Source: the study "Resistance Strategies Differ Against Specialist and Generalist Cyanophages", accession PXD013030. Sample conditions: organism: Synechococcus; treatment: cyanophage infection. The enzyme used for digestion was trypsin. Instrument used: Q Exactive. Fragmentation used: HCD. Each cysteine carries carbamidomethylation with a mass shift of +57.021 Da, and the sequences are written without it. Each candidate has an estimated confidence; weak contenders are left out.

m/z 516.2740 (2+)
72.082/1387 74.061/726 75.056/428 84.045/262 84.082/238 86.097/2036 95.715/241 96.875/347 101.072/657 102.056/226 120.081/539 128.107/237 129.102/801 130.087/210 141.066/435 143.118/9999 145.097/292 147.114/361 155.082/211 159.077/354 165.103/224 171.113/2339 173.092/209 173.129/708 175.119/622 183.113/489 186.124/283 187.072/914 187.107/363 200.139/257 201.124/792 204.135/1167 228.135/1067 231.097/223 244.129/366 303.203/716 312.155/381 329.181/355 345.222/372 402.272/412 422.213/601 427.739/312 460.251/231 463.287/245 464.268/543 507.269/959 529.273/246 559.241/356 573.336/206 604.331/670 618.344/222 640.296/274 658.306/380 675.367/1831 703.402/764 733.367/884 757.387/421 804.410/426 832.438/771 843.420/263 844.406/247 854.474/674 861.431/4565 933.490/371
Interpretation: GIGEGTDVVGK
Chance of being right: 0.99
Close rivals: none in contention
Modified residues: none
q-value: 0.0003
Observed mass: 1030.533 Da
Residues whose order the peaks leave open: G1-I2, T6-D7
Fragment assignments:
72.082/1387 [imm V] 74.061/726 [imm T] 75.056/428 [n/a] 84.045/262 [imm E-H2O] 84.082/238 [imm K-NH3] 86.097/2036 [imm L/I] 95.715/241 [n/a] 96.875/347 [n/a] 101.072/657 [n/a] 102.056/226 [imm E] 120.081/539 [n/a] 128.107/237 [n/a] 129.102/801 [y1-H2O] 130.087/210 [y1-NH3] 141.066/435 [GT-H2O internal] 143.118/9999 [a2] 145.097/292 [n/a] 147.114/361 [y1] 155.082/211 [n/a] 159.077/354 [GT internal] 165.103/224 [n/a] 171.113/2339 [b2] 173.092/209 [n/a] 173.129/708 [n/a] 175.119/622 [n/a] 183.113/489 [n/a] 186.124/283 [y2-H2O] 187.072/914 [GE internal] 187.107/363 [y2-NH3] 200.139/257 [a3] 201.124/792 [n/a] 204.135/1167 [y2] 228.135/1067 [b3] 231.097/223 [n/a] 244.129/366 [n/a] 303.203/716 [y3] 312.155/381 [n/a] 329.181/355 [y7-H2O 2+] 345.222/372 [n/a] 402.272/412 [y4] 422.213/601 [y9-H2O 2+] 427.739/312 [n/a] 460.251/231 [n/a] 463.287/245 [n/a] 464.268/543 [n/a] 507.269/959 [precursor-H2O 2+] 529.273/246 [n/a] 559.241/356 [n/a] 573.336/206 [n/a] 604.331/670 [n/a] 618.344/222 [y6] 640.296/274 [n/a] 658.306/380 [n/a] 675.367/1831 [y7] 703.402/764 [n/a] 733.367/884 [n/a] 757.387/421 [n/a] 804.410/426 [y8] 832.438/771 [n/a] 843.420/263 [y9-H2O] 844.406/247 [y9-NH3] 854.474/674 [n/a] 861.431/4565 [y9] 933.490/371 [n/a]
Probable co-eluting peptide: VTEVTDQLK, charge 2, m/z 516.78; its peaks: 201.124 [b2], 604.331 [y5], 703.402 [y6], 832.438 [y7], 933.490 [y8]